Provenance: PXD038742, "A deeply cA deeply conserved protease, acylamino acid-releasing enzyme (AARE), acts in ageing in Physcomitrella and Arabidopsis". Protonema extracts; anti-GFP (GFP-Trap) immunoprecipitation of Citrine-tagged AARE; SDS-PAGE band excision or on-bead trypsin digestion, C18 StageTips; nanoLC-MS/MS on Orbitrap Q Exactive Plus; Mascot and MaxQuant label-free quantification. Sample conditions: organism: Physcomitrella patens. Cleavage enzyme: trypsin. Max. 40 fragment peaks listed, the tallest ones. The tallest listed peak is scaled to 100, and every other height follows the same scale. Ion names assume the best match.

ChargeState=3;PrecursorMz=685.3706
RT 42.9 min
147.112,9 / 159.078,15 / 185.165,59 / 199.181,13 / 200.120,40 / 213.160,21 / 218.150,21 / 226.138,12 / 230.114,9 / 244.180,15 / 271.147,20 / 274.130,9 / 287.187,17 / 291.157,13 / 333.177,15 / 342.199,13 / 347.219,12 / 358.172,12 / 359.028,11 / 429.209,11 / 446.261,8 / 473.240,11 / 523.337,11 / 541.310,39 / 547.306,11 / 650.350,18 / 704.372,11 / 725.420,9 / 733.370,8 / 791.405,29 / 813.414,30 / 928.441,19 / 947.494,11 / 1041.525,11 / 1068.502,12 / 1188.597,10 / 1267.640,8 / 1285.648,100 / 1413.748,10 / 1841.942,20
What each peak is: 147.11 y1 | 218.15 y2 | 333.18 y3 | 446.26 y4 | 650.35 y6 | 813.41 y7 | 928.44 y8 | 1041.53 y9 | 1188.60 y10 | 1285.65 y11 | 1413.75 y12 | 1841.94 y17 | 213.16 b2 | 1267.64 y11-18 | 185.17 a2 | 159.08 SA internal | 230.11 SAA internal | 358.17 SAAQ internal | 473.24 PFLD internal
Best candidate: VLSAAQAKPFLDYGFIDAK, probability 0.99
Chemical formula: C97H148N22O27
Precursor mass error: +0.8 ppm
Backbone bonds with an ion: 12 of 18
Measured neutral mass: 2053.090 Da
Order not shown by the fragments: V1-L2, S3-A7, G14-F15